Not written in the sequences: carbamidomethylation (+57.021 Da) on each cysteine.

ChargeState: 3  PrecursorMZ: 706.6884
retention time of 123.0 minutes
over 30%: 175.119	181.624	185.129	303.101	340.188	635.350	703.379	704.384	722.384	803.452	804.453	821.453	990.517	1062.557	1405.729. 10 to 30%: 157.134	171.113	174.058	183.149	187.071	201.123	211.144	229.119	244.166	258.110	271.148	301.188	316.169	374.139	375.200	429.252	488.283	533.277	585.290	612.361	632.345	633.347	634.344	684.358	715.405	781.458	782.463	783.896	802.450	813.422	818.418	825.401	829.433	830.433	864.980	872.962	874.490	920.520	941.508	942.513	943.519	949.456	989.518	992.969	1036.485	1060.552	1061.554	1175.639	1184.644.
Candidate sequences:
#1 [Acetyl]-MEAPLEPSTEAVVSFLAER (prob. 99%)
Molecular formula: C93H148N22O32S | Precursor mass error: +3.9 ppm | Intensity explained: 30% | Bonds covered: 11 of 18 | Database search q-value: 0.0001 | Neutral mass: 2117.043 Da
Peak assignments: 303.101 is b2, 821.453 is y7, 722.384 is y6, 175.119 is y1, 635.350 is y5, 340.188 is internal-PLE, 1405.729 is y13, 174.058 is b1, 872.962 is y16²⁺, 374.139 is b3, 920.520 is y8, 375.200 is y3, 488.283 is y4, 585.290 is internal-PSTEAV

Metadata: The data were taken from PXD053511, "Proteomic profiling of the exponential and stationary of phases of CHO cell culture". Species of origin: Cricetulus griseus. Experimental condition: strain: CHO-K1GS (non-antibody producing); material: cell pellet; medium: CD FortiCHO with 4 mM L-glutamine; treatment: cycloheximide before harvest; dose: 100 µg/ml for 5 min; time: 96 h (exponential phase). Digestion: trypsin. Mass spectrometer Orbitrap Eclipse, fragmentation HCD.